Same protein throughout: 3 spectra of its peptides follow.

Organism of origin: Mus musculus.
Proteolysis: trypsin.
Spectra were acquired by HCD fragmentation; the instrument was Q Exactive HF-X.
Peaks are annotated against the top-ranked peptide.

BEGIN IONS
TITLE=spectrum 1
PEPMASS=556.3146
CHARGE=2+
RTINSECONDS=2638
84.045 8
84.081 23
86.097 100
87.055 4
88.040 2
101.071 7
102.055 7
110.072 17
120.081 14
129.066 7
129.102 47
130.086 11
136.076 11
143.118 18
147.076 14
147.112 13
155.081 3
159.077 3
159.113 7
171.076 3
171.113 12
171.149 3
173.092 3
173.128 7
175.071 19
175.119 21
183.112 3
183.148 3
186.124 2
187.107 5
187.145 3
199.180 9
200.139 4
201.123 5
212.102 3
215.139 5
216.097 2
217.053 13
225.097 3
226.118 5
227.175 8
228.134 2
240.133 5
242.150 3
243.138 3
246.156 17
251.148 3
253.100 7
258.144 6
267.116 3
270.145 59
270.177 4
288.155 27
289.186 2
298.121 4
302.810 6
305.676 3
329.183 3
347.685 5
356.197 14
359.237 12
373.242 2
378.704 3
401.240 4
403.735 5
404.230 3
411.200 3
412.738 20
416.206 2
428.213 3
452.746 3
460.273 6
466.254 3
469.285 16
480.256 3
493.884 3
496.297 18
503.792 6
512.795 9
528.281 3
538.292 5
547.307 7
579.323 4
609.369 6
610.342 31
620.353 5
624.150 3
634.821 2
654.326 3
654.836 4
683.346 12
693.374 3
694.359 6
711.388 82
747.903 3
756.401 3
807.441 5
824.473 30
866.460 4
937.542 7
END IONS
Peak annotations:
L/I immonium 86.10
N immonium 87.06
H immonium 110.07
a2 147.08
int(SL-CO) 173.13
b2 175.07
y1 175.12
int(SL-H2O) 183.11
int(LT-CO) 187.15
int(LL-CO) 199.18
int(SL) 201.12
int(LT) 215.14
int(TN) 216.10
int(LL) 227.18
y2 246.16
int(HL) 251.15
b3-H2O 270.15
b3 288.16
y5(2+) 305.68
int(LTN) 329.18
y6-NH3(2+) 347.69
y6(2+) 356.20
y3 359.24
a4 373.24
b4 401.24
y7-H2O(2+) 403.74
y7-NH3(2+) 404.23
y7(2+) 412.74
y8-H2O(2+) 460.27
y8(2+) 469.29
y4 496.30
y9-H2O(2+) 503.79
y9(2+) 512.80
parent-H2O(2+) 547.31
y5 610.34
y6-H2O 693.37
y6-NH3 694.36
y6 711.39
y7-NH3 807.44
y7 824.47
b8 866.46
Potential peptides:
- SSLLTNHLAR 99%

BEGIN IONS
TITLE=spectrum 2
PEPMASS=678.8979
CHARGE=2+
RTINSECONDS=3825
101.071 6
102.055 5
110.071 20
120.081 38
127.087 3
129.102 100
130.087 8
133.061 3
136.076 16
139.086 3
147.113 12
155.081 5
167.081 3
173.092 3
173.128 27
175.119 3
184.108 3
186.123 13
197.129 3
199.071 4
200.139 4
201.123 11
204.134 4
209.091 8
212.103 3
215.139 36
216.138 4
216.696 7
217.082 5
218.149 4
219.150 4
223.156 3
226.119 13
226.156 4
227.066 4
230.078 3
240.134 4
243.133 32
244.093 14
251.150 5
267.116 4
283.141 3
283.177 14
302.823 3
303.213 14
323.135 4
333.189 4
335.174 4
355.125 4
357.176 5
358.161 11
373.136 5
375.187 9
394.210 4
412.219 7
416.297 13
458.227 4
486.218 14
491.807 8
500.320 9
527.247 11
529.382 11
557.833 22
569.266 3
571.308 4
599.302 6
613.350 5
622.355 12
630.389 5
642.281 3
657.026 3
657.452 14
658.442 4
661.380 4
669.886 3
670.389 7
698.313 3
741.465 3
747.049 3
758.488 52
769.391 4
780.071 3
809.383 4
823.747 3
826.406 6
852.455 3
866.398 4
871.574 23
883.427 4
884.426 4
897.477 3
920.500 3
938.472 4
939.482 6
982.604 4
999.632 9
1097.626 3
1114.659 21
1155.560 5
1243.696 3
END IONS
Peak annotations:
Q immonium 101.07
E immonium 102.06
y1-H2O 129.10
y1-NH3 130.09
y1 147.11
a2 215.14
b2 243.13
int(DQ) 244.09
y2 303.21
int(EDQ-H2O) 355.13
int(DQL) 357.18
b3 358.16
int(EDQ) 373.14
y3 416.30
a4 458.23
b4 486.22
y8-NH3(2+) 491.81
y8(2+) 500.32
y4 529.38
y9(2+) 557.83
a5 571.31
b5 599.30
y10-H2O(2+) 613.35
y10(2+) 622.36
parent-H2O(2+) 669.89
parent-NH3(2+) 670.39
y6-NH3 741.47
y6 758.49
y7 871.57
y8-NH3 982.60
y8 999.63
y9-NH3 1097.63
y9 1114.66
y10 1243.70
Potential peptides:
- LEDQLTQILRK 99%

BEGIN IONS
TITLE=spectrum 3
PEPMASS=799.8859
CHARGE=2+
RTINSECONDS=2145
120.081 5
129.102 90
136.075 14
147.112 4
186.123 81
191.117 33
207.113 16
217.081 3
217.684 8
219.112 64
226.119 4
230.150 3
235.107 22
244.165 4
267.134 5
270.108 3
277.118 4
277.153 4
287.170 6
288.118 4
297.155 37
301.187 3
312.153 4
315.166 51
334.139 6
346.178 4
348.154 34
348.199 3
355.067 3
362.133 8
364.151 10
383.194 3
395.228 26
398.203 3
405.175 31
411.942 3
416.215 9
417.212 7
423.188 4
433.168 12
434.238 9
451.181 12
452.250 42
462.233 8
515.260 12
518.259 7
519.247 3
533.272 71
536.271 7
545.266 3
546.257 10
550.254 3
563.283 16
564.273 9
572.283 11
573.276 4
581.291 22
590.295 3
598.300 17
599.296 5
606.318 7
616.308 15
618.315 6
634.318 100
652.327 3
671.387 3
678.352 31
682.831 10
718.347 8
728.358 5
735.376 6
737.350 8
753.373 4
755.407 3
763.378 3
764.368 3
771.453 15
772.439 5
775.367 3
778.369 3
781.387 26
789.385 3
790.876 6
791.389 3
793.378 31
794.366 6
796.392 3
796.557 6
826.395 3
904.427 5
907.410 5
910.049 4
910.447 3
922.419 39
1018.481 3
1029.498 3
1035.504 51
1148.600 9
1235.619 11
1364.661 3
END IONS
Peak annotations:
y1-H2O 129.10
Y immonium 136.08
y1 147.11
a2 207.11
b2 235.11
int(AES-H2O) 270.11
int(AES) 288.12
b3 364.15
a4 423.19
b4-H2O 433.17
b4 451.18
y10(2+) 518.26
b5-H2O 546.26
y12(2+) 618.32
y7 678.35
y13(2+) 682.83
y14(2+) 718.35
y8-H2O 775.37
parent-H2O(2+) 790.88
y8 793.38
y9 922.42
y10-NH3 1018.48
y10 1035.50
y12 1235.62
y13 1364.66
Potential peptides:
- YAESILEN(+0.98)GSSSGRK 99%

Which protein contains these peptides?
HECT domain E3 ubiquitin protein ligase 4 (Hectd4, E9Q2E4).